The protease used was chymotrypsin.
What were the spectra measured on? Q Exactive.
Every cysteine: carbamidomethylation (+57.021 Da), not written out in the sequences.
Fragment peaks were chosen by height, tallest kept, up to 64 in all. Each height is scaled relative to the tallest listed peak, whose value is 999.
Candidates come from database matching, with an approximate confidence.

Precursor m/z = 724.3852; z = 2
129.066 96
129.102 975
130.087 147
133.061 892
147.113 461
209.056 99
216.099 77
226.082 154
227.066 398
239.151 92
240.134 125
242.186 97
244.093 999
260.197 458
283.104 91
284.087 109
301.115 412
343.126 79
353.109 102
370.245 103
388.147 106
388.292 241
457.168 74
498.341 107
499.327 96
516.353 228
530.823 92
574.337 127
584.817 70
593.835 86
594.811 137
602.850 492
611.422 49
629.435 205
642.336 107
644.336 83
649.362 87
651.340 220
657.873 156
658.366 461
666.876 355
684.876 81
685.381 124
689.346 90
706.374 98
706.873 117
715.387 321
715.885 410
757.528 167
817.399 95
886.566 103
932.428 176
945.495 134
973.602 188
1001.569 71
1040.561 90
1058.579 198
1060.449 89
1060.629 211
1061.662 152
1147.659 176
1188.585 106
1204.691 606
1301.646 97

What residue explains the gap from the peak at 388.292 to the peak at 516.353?
Difference 128.061, in line with glutamine (Q) (residue mass 128.059).

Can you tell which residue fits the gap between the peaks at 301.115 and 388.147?
The gap amounts to 87.032; the matching residue is serine (S) at residue mass 87.032.

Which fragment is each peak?
129.102: y1-18
130.087: y1-17
147.113: y1
216.099: a2
226.082: b2-18
227.066: b2-17
242.186: y2-18
244.093: b2
260.197: y2
283.104: b3-18
284.087: b3-17
301.115: b3
370.245: int(KIQ)
388.147: b4
388.292: y3
457.168: b5-18
498.341: y4-18
499.327: y4-17
516.353: y4
530.823: y9(2+)
574.337: y10(2+)
602.850: y11(2+)
629.435: y5
642.336: b12-18(2+)
651.340: b12(2+)
657.873: y12-18(2+)
658.366: y12-17(2+)
666.876: y12(2+)
715.387: prec-18(2+)
715.885: prec-17(2+)
757.528: y6
886.566: y7
932.428: b9
973.602: y8
1060.629: y9
1147.659: y10
1188.585: b11
1204.691: y11

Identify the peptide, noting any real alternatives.
1) DQGSSSEKIQKLK (prob. 0.90)

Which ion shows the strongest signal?
The m/z 244.093 peak is b2, meaning the first 2 residues (DQ), charge 1+.

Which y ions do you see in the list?
y1, y2, y3, y4, y5, y6, y7, y8, y9, y10, y11 and y12.

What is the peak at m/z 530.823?
The peak at m/z 530.823 comes from y9(2+), that is, the last 9 residues (SSEKIQKLK), charge 2+.

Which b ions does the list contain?
b2, b3, b4, b9, b11 and b12.